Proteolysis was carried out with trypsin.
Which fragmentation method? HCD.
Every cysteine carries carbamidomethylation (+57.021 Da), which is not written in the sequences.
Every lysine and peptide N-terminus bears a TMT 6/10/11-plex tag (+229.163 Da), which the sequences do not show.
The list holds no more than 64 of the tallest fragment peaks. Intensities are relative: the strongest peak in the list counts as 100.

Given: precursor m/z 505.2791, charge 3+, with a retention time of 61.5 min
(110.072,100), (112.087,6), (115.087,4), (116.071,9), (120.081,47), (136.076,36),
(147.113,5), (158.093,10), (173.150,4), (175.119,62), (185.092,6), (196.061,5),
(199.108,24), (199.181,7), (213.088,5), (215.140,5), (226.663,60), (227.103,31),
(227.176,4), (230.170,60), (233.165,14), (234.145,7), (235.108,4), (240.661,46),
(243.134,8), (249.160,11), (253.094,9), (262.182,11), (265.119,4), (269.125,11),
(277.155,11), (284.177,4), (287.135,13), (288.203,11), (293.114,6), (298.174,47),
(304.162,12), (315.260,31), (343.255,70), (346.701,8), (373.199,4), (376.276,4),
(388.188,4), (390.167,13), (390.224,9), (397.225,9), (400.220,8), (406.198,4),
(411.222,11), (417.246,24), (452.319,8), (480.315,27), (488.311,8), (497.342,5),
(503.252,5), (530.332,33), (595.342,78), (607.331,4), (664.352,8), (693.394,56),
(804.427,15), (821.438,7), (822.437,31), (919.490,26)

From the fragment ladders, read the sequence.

Neutral precursor mass: 1512.815 Da, from m/z 505.2791 at charge 3+.

Starting from water plus a proton (19.018), the y series reads from the C-terminus:
y1 175.119: +156.101 = R
y2 304.162: +129.043 = E
y3 417.246: +113.084 = L/I
y4 530.332: +113.086 = L/I
y5 693.394: +163.062 = Y
y6 822.437: +129.043 = E
y7 919.490: +97.053 = P
Final y -> MH+: 594.33 = an unassigned stretch

The b ions, taken from the N-terminus, build up from a proton (1.007):
b1 343.255: +342.248 = L/I with the terminal +229.16
b2 480.315: +137.060 = H
b3 595.342: +115.027 = D
b5 821.438: +226.096 = a gap consistent with E + P

Answer: the peptide is IHDPEYLIER, with calculated mass 1512.814 Da. These steps cannot tell L from I.

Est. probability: 0.99
Explained peaks: imm H at 110.072, imm R-NH3 at 112.087, imm Y at 136.076, y(1)-NH3 at 158.093, y(1) at 175.119, int. DP-CO at 185.092, int. PE-CO at 199.108, int. LI-CO at 199.181, int. DP at 213.088, int. IE-CO at 215.140, int. PE at 227.103, int. LI at 227.176, intact tag at 230.170, b(2)(2+) at 240.661, int. IE at 243.134, int. YL-CO at 249.160, int. HD at 253.094, int. EY-CO at 265.119, int. YL at 277.155, y(2)-NH3 at 287.135, int. EY at 293.114, b(3)(2+) at 298.174, y(2) at 304.162, a(1) at 315.260, b(1) at 343.255, b(4)(2+) at 346.701, int. EYL-H2O at 388.188, int. PEY at 390.167, y(3)-NH3 at 400.220, int. EYL at 406.198, b(5)(2+) at 411.222, y(3) at 417.246, a(2) at 452.319, b(2) at 480.315, int. PEYL at 503.252, y(4) at 530.332, b(3) at 595.342, y(5) at 693.394, y(6)-H2O at 804.427, b(5) at 821.438, y(6) at 822.437, y(7) at 919.490